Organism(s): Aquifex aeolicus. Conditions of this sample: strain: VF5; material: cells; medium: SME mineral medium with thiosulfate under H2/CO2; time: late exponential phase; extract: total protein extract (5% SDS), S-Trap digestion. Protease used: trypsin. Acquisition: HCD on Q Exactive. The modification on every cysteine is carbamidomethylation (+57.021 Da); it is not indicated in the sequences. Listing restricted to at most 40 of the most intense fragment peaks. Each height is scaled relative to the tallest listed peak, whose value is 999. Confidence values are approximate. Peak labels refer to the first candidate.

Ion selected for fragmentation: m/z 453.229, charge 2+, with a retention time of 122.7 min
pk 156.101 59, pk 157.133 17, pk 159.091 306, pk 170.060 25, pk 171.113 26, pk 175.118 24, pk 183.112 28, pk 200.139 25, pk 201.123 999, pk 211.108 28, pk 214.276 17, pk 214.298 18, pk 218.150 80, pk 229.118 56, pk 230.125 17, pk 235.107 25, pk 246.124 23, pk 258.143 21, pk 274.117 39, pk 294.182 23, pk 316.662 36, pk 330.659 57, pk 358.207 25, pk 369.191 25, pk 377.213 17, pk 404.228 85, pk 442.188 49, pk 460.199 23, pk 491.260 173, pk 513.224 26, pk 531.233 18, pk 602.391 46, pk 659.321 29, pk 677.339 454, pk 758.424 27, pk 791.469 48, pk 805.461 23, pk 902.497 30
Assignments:
  218.150 y2+
  404.228 y3+
  491.260 y4+
  677.339 y5+
  229.118 b2+
  200.139 y2-H2O+
  330.659 y5-NH3++
  211.108 b2-H2O+
  201.123 a2+
  246.124 internal WS-CO
  274.117 internal WS
  442.188 internal WSW-H2O
  460.199 internal WSW
  531.233 internal WSWA
  159.091 immonium W
Likeliest peptide: DIWSWAK, firm, 98%
Chemical formula: C44H60N10O11 | Explained intensity: 79% | Bond coverage: 4 of 6 | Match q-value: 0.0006 | Taxon: Aquifex aeolicus | Precursor neutral mass: 904.443 Da | Stretches of unproven order: D1-I2, A6-K7